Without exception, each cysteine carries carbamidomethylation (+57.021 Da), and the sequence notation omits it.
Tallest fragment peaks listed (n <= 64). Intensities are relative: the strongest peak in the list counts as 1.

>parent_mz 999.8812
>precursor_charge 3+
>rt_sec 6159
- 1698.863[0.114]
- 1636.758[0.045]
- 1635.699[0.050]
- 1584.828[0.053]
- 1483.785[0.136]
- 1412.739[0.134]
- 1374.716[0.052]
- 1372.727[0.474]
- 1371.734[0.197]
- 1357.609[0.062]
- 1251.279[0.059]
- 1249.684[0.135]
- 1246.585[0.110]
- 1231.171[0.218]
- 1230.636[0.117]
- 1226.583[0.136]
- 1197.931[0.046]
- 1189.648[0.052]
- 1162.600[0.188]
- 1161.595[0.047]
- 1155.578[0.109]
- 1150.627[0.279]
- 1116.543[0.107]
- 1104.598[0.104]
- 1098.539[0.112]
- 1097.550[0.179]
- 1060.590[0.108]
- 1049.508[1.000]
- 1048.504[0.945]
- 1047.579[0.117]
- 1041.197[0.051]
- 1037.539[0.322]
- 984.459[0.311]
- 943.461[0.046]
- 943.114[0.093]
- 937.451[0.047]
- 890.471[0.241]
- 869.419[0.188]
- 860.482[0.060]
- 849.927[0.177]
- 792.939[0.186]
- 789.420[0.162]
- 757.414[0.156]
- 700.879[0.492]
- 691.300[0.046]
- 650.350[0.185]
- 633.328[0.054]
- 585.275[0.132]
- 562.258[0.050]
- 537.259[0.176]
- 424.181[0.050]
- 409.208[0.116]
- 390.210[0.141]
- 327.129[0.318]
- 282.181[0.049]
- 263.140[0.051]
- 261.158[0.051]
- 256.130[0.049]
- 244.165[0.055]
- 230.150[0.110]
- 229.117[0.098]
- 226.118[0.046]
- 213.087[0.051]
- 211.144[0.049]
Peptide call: QPVTKPAVQVGPQALAYVIFTSGSTGRPK
Probability: 90%
Alternatives: none close
Elemental formula: C136H221N37O39
Precursor mass error: -7.7 ppm
Share of listed intensity explained: 16%
Bond coverage: 9 of 28
From protein: Non-ribosomal peptide synthetase/polyketide synthase (MXAN_3779, Q1D5W2)
Taxon: Myxococcus xanthus
Measured neutral mass: 2996.622 Da
Peak identities:
244.165 y2
789.420 y8
890.471 y9
1037.539 y10
1150.627 y11
1249.684 y12
1412.739 y13
1483.785 y14
226.118 b2
409.208 b4-NH3
Further peaks fit a co-eluting peptide: LSVPDNPIIPFIEGDGTGR (2+), giving y4 390.210, y6 562.258, y7 691.300, y10 1048.504, y11 1161.595

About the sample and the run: Sample from Myxococcus xanthus DK 1622. Protein digestion was performed with trypsin. Instrument | Q Exactive.